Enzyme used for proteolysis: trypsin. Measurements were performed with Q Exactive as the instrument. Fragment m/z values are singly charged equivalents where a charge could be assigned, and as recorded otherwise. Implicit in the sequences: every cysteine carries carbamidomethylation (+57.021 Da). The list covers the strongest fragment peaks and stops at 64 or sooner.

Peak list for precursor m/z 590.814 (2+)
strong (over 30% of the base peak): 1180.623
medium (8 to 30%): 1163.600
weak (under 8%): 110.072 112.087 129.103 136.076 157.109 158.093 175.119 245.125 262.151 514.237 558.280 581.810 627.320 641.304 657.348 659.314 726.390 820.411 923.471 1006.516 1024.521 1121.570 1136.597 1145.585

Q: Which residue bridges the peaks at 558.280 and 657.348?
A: The difference is 99.068, which corresponds to valine (V), residue mass 99.068.

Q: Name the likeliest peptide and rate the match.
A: RTWNVYVSR (prob. 99%)

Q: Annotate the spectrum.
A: 175.12 y_1+ | 262.15 y_2+ | 923.47 y_7+ | 1024.52 y_8+ | 558.28 b_4+ | 657.35 b_5+ | 820.41 b_6+ | 1006.52 b_8+ | 157.11 y_1-H2O+ | 158.09 y_1-NH3+ | 245.13 y_2-NH3+ | 581.81 precursor-H2O++ | 1180.62 precursor+ | 112.09 imm(R-NH3) | 136.08 imm(Y)